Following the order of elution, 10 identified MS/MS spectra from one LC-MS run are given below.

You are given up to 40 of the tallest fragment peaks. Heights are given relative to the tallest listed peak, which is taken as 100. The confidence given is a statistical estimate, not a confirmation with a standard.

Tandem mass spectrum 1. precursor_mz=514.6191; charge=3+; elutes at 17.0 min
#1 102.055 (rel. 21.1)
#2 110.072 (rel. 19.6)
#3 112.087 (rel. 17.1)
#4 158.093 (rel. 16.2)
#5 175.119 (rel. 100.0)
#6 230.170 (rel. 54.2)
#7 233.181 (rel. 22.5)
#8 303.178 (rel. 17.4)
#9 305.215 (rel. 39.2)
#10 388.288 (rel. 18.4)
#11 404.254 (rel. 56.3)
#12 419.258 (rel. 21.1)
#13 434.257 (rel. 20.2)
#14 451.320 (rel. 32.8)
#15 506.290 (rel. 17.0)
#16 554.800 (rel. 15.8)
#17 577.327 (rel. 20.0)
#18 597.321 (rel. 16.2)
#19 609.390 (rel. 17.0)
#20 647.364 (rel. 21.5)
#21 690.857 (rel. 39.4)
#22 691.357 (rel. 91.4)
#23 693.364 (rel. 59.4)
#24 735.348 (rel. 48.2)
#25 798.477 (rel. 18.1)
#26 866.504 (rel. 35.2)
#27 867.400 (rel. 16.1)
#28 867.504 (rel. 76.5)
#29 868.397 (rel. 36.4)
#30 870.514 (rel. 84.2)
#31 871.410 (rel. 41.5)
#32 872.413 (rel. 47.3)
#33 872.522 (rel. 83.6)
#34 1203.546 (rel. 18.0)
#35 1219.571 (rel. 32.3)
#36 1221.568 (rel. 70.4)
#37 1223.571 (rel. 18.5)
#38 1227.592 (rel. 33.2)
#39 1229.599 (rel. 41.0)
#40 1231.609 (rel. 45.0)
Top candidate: (tmtpro)-EGEDEAK(tmtpro)R
P(correct): 90%
Precursor error: +0.8 ppm
Source protein: 1-phosphatidylinositol 4,5-bisphosphate phosphodiesterase beta-3 (PLCB3, Q01970)
Assignments: 175.12 is y1, 404.25 is y4++, 735.35 is b4, 305.22 is whole tag, 102.06 is Imm-E, 434.26 is b1, 112.09 is Imm-R-NH3, 158.09 is y1-NH3, 554.80 is y7++

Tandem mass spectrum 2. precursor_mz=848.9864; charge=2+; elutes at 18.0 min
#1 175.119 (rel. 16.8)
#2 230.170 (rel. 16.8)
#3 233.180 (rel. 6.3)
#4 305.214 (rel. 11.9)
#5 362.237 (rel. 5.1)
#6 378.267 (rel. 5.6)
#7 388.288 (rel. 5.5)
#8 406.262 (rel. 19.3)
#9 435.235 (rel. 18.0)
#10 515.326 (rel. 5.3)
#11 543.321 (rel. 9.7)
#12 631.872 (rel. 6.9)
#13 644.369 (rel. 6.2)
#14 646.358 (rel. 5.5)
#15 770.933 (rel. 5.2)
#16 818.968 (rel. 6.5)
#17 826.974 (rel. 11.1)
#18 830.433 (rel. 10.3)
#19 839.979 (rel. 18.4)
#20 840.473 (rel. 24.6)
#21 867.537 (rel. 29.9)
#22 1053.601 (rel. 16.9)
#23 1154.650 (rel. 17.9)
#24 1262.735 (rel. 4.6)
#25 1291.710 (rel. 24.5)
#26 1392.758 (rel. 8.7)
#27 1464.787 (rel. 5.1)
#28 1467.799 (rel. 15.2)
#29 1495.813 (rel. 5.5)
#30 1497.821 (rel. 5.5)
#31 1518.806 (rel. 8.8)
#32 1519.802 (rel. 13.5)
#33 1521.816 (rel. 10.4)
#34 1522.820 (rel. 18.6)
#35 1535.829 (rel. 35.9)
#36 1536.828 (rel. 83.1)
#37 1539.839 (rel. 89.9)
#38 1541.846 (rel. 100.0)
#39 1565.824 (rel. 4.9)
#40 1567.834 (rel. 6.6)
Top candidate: (tmtpro)-THTGEK(tmtpro)PYR
P(correct): 99%
Precursor error: +1.7 ppm
Assignments: 867.54 is y4, 840.47 is parent-NH3++, 1291.71 is y8, 406.26 is b1, 839.98 is parent-H2O++, 435.24 is y3, 1154.65 is y7, 1053.60 is y6, 175.12 is y1, 305.21 is whole tag, 830.43 is b5, 543.32 is b2, 631.87 is b6++, 644.37 is b3, 378.27 is a1, 646.36 is y8++, 515.33 is a2, 1262.74 is b6

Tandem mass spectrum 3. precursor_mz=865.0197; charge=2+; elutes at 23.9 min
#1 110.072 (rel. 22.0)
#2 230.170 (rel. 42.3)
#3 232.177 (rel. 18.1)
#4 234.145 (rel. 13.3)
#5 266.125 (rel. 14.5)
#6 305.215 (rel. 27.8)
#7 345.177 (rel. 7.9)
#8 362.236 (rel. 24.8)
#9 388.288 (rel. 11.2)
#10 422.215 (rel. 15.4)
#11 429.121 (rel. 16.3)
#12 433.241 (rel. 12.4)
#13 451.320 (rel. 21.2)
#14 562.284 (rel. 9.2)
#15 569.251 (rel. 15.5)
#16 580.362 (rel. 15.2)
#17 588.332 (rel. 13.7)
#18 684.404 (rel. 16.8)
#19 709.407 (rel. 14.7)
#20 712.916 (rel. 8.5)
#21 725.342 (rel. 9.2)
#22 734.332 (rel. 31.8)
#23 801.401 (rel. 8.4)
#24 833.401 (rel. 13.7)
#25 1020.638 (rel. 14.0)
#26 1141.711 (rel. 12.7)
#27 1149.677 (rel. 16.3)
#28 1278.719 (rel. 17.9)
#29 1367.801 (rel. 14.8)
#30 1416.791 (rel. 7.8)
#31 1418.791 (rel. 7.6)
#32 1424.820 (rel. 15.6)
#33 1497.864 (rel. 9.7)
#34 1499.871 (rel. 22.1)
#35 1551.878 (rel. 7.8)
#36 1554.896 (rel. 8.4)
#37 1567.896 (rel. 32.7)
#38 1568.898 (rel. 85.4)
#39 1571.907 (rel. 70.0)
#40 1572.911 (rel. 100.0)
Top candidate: (tmtpro)-GPEK(tmtpro)EEK(tmtpro)
P(correct): 98%
Precursor error: +0.5 ppm
Source protein: Nicotinamide N-methyltransferase (NNMT, P40261)
Assignments: 305.22 is whole tag, 362.24 is b1, 451.32 is y1, 1278.72 is b6, 684.40 is y6++, 1149.68 is b5, 580.36 is y2, 1367.80 is y6, 709.41 is y3, 1020.64 is b4, 588.33 is b3, 1141.71 is y4

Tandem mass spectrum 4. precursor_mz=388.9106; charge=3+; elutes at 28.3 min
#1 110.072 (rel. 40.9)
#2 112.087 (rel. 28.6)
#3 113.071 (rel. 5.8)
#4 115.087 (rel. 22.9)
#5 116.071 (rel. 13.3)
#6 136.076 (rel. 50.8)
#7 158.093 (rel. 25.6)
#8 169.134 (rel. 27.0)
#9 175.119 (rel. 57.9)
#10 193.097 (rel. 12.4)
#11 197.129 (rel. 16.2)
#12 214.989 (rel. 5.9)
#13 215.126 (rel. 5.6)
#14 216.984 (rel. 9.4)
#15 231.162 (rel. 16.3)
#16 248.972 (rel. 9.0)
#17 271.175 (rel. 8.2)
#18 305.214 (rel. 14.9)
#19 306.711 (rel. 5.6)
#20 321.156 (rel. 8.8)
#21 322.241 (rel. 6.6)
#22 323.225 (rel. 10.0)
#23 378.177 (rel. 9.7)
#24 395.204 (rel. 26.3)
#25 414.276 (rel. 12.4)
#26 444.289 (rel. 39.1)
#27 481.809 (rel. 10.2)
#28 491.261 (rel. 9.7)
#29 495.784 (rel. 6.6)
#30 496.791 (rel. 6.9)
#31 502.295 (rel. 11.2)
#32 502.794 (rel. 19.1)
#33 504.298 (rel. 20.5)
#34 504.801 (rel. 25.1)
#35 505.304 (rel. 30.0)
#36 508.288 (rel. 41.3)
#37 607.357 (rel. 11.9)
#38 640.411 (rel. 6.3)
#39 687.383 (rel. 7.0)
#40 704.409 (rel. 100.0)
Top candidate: (tmtpro)-RPVLGYR
P(correct): 99%
Precursor error: +0.0 ppm
Source protein: AT-rich interactive domain-containing protein 4B (ARID4B, Q4LE39)
Assignments: 704.41 is y6, 175.12 is y1, 136.08 is Imm-Y, 508.29 is y4, 112.09 is Imm-R-NH3, 169.13 is int. PV-CO, 395.20 is y3, 158.09 is y1-NH3, 231.16 is b1++, 197.13 is int. PV, 305.21 is whole tag, 414.28 is b5++, 607.36 is y5, 378.18 is y3-NH3, 491.26 is y4-NH3, 321.16 is y2-NH3, 271.18 is b2-NH3++, 687.38 is y6-NH3, 640.41 is b3-NH3

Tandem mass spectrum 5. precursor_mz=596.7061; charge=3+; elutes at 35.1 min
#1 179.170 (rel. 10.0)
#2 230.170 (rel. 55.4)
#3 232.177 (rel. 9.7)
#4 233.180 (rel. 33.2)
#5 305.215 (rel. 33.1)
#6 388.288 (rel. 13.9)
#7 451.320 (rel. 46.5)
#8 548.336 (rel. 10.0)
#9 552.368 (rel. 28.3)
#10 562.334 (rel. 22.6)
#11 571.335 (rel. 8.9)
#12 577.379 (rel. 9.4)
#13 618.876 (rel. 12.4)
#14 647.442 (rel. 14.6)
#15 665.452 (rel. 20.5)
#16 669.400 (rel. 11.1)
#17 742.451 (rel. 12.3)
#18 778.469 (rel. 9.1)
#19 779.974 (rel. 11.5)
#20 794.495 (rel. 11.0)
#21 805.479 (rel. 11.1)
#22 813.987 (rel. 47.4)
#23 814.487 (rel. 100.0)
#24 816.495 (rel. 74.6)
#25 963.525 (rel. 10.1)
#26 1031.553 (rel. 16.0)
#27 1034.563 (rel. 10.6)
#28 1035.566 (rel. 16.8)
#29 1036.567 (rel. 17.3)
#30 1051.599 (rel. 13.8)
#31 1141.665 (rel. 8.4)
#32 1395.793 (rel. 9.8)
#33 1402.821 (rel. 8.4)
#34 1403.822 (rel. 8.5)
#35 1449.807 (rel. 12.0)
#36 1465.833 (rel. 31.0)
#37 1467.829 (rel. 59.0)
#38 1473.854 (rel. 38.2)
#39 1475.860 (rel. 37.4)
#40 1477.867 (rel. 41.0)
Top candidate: (tmtpro)-K(tmtpro)EQELTK(tmtpro)
P(correct): 95%
Precursor error: -0.5 ppm
Source protein: Golgin subfamily A member 4 (GOLGA4, Q13439)
Assignments: 451.32 is y1, 305.22 is whole tag, 552.37 is y2, 562.33 is b4++, 665.45 is y3, 647.44 is y3-H2O, 1051.60 is y6, 618.88 is b5++, 669.40 is b6++, 794.50 is y4, 1034.56 is y6-NH3

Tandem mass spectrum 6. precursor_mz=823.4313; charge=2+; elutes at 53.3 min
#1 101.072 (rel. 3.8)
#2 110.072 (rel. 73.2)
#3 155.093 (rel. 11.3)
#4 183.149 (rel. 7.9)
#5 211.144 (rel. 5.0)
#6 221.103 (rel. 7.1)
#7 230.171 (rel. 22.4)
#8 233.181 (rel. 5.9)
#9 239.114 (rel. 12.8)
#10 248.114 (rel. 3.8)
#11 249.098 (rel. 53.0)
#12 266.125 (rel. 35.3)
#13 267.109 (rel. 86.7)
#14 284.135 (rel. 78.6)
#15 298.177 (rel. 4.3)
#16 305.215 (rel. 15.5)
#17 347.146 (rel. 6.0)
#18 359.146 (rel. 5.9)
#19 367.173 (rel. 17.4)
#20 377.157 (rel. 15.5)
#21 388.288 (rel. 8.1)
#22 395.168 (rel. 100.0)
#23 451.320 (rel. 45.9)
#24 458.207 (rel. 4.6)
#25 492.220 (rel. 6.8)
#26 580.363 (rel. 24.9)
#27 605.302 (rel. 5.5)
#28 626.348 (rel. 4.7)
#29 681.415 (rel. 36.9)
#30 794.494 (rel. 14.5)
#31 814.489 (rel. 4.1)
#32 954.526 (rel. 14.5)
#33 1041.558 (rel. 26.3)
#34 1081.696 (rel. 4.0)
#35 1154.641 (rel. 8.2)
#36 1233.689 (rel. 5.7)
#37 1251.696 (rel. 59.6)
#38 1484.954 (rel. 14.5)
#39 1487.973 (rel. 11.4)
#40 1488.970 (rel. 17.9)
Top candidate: (ac)-SHQPLSC(cam)LTEK(tmtpro)
P(correct): 99%
Precursor error: +0.9 ppm
Source protein: Optineurin (OPTN, Q96CV9)
Assignments: 395.17 is b3, 267.11 is b2, 110.07 is Imm-H, 1251.70 is y8, 249.10 is b2-H2O, 451.32 is y1, 681.42 is y3, 266.13 is int. HQ, 1041.56 is y6, 580.36 is y2, 367.17 is a3, 305.22 is whole tag, 377.16 is b3-H2O, 954.53 is y5, 794.49 is y4, 239.11 is a2, 1154.64 is y7, 183.15 is int. PL-CO, 492.22 is b4, 1233.69 is y8-H2O, 605.30 is b5, 211.14 is int. PL, 626.35 is y8++, 458.21 is int. PLSC(cam), 298.18 is int. PLS, 101.07 is Imm-Q

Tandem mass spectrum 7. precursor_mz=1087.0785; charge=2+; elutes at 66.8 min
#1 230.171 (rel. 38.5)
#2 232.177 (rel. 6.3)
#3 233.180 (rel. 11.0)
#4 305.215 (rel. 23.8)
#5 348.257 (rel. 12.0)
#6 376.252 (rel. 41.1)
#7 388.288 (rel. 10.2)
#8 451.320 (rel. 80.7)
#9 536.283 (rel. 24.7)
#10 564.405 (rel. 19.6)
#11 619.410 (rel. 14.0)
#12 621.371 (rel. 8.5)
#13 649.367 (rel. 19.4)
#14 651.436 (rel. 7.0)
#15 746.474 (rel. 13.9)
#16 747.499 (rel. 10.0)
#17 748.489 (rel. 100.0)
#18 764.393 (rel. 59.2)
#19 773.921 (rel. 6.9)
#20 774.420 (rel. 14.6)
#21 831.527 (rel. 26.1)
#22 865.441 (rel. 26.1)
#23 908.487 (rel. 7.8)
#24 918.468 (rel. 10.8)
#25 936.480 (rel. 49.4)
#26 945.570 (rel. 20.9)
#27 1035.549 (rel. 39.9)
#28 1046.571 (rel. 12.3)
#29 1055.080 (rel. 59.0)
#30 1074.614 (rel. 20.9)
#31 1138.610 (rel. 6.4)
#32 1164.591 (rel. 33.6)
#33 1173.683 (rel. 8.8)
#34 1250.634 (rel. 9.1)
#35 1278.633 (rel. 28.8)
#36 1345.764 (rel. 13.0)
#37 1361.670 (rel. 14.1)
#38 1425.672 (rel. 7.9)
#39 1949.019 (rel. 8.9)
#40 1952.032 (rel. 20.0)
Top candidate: (tmtpro)-AC(cam)LDTAVENM(ox)PSLK(tmtpro)
P(correct): 99%
Precursor error: +0.4 ppm
Source protein: Fatty acid synthase (FASN, P49327)
Assignments: 748.49 is y4, 451.32 is y1, 764.39 is b4, 1055.08 is parent-CH4SO++, 936.48 is b6, 376.25 is b1, 1035.55 is b7, 1164.59 is b8, 1278.63 is b9, 865.44 is b5, 831.53 is y5-CH4SO, 536.28 is b2, 305.22 is whole tag, 1074.61 is y7-CH4SO, 945.57 is y6-CH4SO, 564.41 is y2, 649.37 is b3, 1361.67 is b10-CH4SO, 1345.76 is y10-CH4SO, 348.26 is a1, 918.47 is b6-H2O, 1250.63 is a9, 1173.68 is y8-CH4SO, 621.37 is a3, 1425.67 is b10, 908.49 is a6, 651.44 is y3, 1138.61 is y7

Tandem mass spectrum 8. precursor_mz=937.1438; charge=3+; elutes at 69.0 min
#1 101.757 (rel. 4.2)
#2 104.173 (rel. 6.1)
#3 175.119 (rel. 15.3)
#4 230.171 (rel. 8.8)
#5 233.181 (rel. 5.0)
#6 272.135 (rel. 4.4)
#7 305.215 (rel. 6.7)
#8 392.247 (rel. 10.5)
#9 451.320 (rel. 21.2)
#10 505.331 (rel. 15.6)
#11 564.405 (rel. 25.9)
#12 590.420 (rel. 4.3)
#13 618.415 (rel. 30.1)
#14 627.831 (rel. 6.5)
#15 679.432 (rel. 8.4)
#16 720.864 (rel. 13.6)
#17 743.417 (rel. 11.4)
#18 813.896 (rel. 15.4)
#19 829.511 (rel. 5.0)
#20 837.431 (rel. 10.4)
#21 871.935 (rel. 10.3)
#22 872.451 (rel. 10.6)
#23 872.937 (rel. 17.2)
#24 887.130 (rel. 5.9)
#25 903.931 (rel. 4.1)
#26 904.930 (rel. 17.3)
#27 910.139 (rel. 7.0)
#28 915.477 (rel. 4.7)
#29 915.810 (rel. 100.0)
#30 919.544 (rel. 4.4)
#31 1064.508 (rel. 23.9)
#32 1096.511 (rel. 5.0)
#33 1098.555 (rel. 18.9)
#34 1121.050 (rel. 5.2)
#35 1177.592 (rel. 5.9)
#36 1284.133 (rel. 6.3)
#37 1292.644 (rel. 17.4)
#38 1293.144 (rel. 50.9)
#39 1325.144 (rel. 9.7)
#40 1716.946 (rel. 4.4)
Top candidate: (tmtpro)-SLLPNYTM(ox)EGERPEEGVAGGLNR
P(correct): 90%
Precursor error: +2.1 ppm
Source protein: Ribosome quality control complex subunit TCF25 (TCF25, Q9BQ70)
Assignments: 915.81 is parent-CH4SO+++, 618.42 is b3, 1064.51 is y20-CH4SO++, 1098.56 is y11, 505.33 is b2, 175.12 is y1, 720.86 is y14++, 743.42 is y8, 872.45 is y9, 392.25 is b1, 305.22 is whole tag, 627.83 is y12++, 829.51 is b5, 1096.51 is y20++, 272.14 is y2-NH3, 590.42 is a3

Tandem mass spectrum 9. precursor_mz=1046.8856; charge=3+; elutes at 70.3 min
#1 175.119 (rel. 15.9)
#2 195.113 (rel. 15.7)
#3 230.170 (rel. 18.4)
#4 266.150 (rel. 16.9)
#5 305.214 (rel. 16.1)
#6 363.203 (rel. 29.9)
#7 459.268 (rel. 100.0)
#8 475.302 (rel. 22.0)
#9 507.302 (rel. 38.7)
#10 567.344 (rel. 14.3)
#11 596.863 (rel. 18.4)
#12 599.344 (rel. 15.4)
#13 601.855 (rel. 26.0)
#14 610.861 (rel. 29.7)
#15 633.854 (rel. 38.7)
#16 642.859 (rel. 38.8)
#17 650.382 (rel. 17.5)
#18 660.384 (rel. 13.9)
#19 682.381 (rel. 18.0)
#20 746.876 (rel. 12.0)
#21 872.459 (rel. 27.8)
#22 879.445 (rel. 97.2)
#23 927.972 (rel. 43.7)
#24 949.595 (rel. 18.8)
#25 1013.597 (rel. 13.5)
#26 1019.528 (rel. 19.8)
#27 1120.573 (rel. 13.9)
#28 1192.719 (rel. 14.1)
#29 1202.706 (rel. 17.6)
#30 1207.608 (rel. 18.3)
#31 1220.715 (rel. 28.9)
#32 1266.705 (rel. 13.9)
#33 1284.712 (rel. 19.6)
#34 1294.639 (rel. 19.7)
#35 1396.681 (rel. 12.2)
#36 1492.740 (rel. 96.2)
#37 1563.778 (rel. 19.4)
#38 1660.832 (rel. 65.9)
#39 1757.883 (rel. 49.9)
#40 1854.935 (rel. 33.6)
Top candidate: (tmtpro)-M(ox)K(tmtpro)EPSSPPPAPTSSTFGLQDGNLR
P(correct): 99%
Precursor error: +1.2 ppm
Source protein: MICOS complex subunit MIC25 (CHCHD6, Q9BRQ6)
Assignments: 459.27 is y4, 879.45 is y17++, 1492.74 is y14, 1660.83 is y16, 1757.88 is y17, 927.97 is y18++, 642.86 is b6++, 633.85 is b6-H2O++, 507.30 is b3++, 1854.94 is y18, 363.20 is int. PPPA, 1220.72 is b6-CH4SO, 872.46 is y8, 1019.53 is y9, 1294.64 is y12, 1284.71 is b6, 1563.78 is y15, 949.60 is b3-CH4SO, 1207.61 is y11, 682.38 is b7-H2O++, 266.15 is int. PPA, 305.21 is whole tag, 175.12 is y1, 195.11 is int. PP, 599.34 is b5++, 1120.57 is y10, 1266.71 is b6-H2O, 1013.60 is b3, 746.88 is y14++

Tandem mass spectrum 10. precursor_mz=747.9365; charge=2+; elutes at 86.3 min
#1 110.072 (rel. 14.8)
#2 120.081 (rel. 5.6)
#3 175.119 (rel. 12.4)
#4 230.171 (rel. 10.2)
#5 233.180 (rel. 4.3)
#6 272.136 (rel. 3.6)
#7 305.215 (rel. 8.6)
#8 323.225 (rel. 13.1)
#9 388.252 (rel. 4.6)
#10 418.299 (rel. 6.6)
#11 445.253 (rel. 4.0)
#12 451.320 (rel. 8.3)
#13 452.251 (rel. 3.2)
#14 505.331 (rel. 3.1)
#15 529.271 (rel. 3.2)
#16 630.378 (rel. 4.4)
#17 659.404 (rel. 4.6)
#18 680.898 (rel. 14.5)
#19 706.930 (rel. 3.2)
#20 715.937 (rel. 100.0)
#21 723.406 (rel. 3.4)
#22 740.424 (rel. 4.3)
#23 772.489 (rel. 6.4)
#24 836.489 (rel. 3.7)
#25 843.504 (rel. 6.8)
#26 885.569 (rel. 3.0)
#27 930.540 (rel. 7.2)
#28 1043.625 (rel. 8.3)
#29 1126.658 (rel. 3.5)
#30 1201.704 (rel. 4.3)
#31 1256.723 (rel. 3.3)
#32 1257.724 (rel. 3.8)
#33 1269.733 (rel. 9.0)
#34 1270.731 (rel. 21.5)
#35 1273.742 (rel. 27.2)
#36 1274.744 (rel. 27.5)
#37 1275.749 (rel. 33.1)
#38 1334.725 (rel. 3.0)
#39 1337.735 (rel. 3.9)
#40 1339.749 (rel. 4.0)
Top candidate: (tmtpro)-M(ox)LSALLTGVNR
P(correct): 90%
Precursor error: +1.6 ppm
Source protein: CCAAT/enhancer-binding protein zeta (CEBPZ, Q03701)
Assignments: 715.94 is parent-CH4SO++, 175.12 is y1, 305.22 is whole tag, 1043.63 is y10, 930.54 is y9, 843.50 is y8, 772.49 is b5-CH4SO, 659.40 is b4-CH4SO, 445.25 is y4, 836.49 is b5, 272.14 is y2-NH3, 723.41 is b4, 452.25 is b1, 529.27 is y5-NH3, 885.57 is b6-CH4SO

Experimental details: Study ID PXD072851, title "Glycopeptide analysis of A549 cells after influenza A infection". Conditions of this sample: organism: Homo sapiens; influenza A virus; strain: A549; material: cells; fraction: F14. The proteins had been digested by trypsin. These are HCD spectra.